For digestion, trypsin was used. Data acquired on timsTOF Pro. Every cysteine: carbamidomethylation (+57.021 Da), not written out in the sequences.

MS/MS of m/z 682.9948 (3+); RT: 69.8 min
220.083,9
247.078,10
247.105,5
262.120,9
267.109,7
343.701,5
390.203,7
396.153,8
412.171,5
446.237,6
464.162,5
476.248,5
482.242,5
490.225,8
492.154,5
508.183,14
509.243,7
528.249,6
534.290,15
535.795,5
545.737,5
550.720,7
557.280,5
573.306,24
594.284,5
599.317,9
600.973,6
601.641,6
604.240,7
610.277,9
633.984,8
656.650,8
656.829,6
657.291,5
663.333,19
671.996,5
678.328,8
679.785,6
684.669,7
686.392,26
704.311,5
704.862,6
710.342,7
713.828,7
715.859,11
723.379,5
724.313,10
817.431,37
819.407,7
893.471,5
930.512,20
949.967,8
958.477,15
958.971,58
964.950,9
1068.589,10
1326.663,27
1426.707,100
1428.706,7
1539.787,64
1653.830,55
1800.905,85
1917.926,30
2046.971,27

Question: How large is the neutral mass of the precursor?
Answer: 2045.963 Da [(m/z − 1.00728) × 3].

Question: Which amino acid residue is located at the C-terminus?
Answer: R, arginine.

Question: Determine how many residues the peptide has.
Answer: It contains 17 residues.

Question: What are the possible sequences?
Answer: MDFNLTEEHLMIQQAAR - high, 99%

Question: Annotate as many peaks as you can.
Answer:
  262.120 int FN
  267.109 int EH
  343.701 y6^2+
  396.153 int EEH
  476.248 int FNLT
  490.225 int DFNL
  508.183 b4
  534.290 y9^2+
  550.720 b9-NH3^2+
  573.306 y5
  600.973 y15^3+
  604.240 b5-NH3
  663.333 y11^2+
  686.392 y6
  704.311 b6-H2O
  817.431 y7
  930.512 y8
  1426.707 y12
  1539.787 y13
  1653.830 y14
  1800.905 y15
  2046.971 prec